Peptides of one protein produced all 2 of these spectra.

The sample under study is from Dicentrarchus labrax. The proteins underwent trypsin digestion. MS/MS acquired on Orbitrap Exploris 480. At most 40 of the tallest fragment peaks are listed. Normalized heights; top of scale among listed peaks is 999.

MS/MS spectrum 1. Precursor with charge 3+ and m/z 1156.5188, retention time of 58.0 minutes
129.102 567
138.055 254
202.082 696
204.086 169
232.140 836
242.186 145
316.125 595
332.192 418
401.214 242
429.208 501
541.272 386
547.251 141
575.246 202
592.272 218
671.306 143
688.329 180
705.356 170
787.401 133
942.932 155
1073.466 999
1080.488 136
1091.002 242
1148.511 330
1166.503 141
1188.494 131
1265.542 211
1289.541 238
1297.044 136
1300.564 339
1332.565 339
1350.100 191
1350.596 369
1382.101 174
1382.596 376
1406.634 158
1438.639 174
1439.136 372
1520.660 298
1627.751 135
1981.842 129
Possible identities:
#1 SNNLYLVANM[Oxidation]GDM[Oxidation]QPC[Carbamidomethyl]PLKTDPTSSC[Carbamidomethyl]PPDGR (confidence 99%)
Ions assigned:
129.102 567 ?
138.055 254 ?
202.082 696 b2
204.086 169 ?
232.140 836 y2
242.186 145 internal LK
316.125 595 b3
332.192 418 ?
401.214 242 a4
429.208 501 b4
541.272 386 y5
547.251 141 ?
575.246 202 b5-17
592.272 218 b5
671.306 143 ?
688.329 180 b6-17
705.356 170 b6
787.401 133 b7-17
942.932 155 y17^2
1073.466 999 y10
1080.488 136 y19^2
1091.002 242 ?
1148.511 330 ?
1166.503 141 y21^2
1188.494 131 y11
1265.542 211 ?
1289.541 238 y12
1297.044 136 y23^2
1300.564 339 y24-64^2
1332.565 339 y24^2
1350.100 191 y25-64^2
1350.596 369 y25-64^2+i
1382.101 174 y25^2
1382.596 376 y25^2+i
1406.634 158 y26-64^2
1438.639 174 y26^2
1439.136 372 y26^2+i
1520.660 298 ?
1627.751 135 ?
1981.842 129 ?

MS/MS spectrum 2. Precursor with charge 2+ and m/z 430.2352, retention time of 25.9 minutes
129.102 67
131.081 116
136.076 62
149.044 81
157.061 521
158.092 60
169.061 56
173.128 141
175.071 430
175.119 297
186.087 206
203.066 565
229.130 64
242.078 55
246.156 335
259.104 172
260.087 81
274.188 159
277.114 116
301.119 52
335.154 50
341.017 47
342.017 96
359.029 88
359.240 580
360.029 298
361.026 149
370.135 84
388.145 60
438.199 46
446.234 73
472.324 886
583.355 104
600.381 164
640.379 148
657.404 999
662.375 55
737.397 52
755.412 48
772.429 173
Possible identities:
#1 SDGQLLAR (confidence 99%)
Ions assigned:
129.102 67 ?
131.081 116 ?
136.076 62 ?
149.044 81 ?
157.061 521 ?
158.092 60 y1-17
169.061 56 ?
173.128 141 ?
175.071 430 a2
175.119 297 y1
186.087 206 internal GQ
203.066 565 b2
229.130 64 y2-17
242.078 55 b3-18
246.156 335 y2
259.104 172 ?
260.087 81 b3
274.188 159 ?
277.114 116 ?
301.119 52 ?
335.154 50 ?
341.017 47 ?
342.017 96 ?
359.029 88 ?
359.240 580 y3
360.029 298 ?
361.026 149 ?
370.135 84 b4-18
388.145 60 b4
438.199 46 ?
446.234 73 ?
472.324 886 y4
583.355 104 y5-17
600.381 164 y5
640.379 148 y6-17
657.404 999 y6
662.375 55 ?
737.397 52 ?
755.412 48 ?
772.429 173 y7

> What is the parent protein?
Biotinidase (A0A8C4ELY3).

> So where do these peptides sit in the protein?
SNNLYLVANMGDMQPCPLKTDPTSSCPPDGR (153-183), SDGQLLAR (194-201).

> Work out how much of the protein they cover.
The sequence coverage is 39 of 537 residues, equal to 7%.